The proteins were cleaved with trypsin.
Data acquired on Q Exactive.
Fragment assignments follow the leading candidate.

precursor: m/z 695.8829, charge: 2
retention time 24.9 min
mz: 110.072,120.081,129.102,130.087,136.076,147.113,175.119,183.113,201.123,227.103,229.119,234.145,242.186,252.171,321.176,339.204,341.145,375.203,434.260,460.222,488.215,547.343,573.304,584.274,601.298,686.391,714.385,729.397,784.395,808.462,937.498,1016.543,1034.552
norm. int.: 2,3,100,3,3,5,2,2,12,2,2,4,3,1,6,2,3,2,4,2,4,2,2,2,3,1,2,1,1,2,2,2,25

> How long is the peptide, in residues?
It contains 12 residues.

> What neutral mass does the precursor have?
Result 1389.751 Da; calc: (m/z − 1.00728) × 2.

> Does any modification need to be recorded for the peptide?
Negative.

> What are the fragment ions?
| m/z | ion |
|---|---|
| 147.113 | y1 +K |
| 234.145 | y2 +S |
| 321.176 | y3 +S |
| 434.260 | y4 +L |
| 547.343 | y5 +L |
| 808.462 | y7 +NF |
| 937.498 | y8 +E |
| 1034.552 | y9 +P |
| 229.119 | b2 +DL |
| 129.102 | y1-H2O |
| 130.087 | y1-NH3 |
| 1016.543 | y9-H2O |
| 339.204 | b3-H2O |
| 201.123 | a2 |
| 341.145 | internal-PEN |
| 375.203 | internal-NFL |
| 488.215 | internal-PENF |
| 601.298 | internal-PENFL |
| 714.385 | internal-PENFLL |
| 120.081 | imm. F |

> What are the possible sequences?
DLKPENFLLSSK
Confidence: 99%

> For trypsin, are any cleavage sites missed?
No missed sites.

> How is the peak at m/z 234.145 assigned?
Ion: y2. m/z: 234.145. Corresponds to the last 2 residues (SK), charge 1+.

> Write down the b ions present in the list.
b2.